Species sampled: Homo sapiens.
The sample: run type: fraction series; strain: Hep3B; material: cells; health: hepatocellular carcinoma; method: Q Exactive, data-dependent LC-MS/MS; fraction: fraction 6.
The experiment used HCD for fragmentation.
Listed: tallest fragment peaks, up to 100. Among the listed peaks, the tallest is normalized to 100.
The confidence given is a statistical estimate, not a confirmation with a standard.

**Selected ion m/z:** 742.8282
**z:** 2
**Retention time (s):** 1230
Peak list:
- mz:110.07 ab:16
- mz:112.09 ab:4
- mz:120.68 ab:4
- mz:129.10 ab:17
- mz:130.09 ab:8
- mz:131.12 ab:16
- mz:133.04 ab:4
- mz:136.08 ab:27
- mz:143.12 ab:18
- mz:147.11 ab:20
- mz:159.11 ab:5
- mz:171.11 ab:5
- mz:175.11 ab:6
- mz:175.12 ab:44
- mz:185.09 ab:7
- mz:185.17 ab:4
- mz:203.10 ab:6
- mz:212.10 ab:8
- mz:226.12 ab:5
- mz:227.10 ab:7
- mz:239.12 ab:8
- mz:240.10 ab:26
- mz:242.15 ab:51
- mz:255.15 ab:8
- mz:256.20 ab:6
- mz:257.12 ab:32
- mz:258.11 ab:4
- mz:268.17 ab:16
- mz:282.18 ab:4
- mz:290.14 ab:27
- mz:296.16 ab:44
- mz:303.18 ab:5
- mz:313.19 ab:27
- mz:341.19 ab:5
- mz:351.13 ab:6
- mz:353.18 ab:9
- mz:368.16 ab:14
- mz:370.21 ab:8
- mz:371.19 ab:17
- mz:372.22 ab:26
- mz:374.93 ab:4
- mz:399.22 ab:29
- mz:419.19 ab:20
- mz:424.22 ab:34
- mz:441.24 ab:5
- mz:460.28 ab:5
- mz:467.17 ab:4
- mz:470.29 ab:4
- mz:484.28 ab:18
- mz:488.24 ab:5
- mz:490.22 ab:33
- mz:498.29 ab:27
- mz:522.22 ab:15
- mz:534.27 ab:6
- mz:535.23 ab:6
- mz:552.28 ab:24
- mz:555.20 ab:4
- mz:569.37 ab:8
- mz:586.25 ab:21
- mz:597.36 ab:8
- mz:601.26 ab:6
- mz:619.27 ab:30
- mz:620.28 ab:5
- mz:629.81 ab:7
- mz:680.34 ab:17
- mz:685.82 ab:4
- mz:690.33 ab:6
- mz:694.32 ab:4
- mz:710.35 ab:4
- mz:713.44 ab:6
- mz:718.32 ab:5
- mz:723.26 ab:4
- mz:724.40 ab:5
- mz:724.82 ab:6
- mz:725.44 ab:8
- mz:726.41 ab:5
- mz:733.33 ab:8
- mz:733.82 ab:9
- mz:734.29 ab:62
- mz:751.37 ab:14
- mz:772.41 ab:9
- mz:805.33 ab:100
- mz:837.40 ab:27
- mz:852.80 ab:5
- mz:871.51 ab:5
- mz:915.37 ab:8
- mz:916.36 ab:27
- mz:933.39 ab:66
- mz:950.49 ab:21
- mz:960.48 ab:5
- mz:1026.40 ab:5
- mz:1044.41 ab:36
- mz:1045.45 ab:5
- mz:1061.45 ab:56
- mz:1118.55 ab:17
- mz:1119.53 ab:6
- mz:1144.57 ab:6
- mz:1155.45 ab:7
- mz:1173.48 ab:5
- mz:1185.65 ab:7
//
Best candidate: (pyro)-QALQQQADEAEDR
Reliability: 90%
Other contenders: none close
Elemental formula: C59H93N19O26
Precursor error: -8.1 ppm
Matched intensity: 56%
Backbone bonds with an ion: 10 of 12
From protein: Tropomyosin alpha-4 chain (TPM4, P67936)
Taxon: Homo sapiens
Neutral mass: 1483.642 Da
Order taken from the database: Q1-L3
Marked peaks: 175.12 is y1 | 290.14 is y2 | 419.19 is y3 | 490.22 is y4 | 619.27 is y5 | 734.29 is y6 | 805.33 is y7 | 933.39 is y8 | 1061.45 is y9 | 296.16 is b3 | 424.22 is b4 | 552.28 is b5 | 680.34 is b6 | 751.37 is b7 | 601.26 is y5-H2O | 915.37 is y8-H2O | 916.36 is y8-NH3 | 1044.41 is y9-NH3 | 522.22 is y9-H2O^2+ | 586.25 is y10-H2O^2+ | 534.27 is b5-H2O | 268.17 is a3 | 733.82 is precursor-H2O^2+ | 242.15 is internal-LQ | 257.12 is internal-QQ | 313.19 is internal-ALQ | 370.21 is internal-LQQ | 441.24 is internal-ALQQ | 112.09 is imm(R-NH3)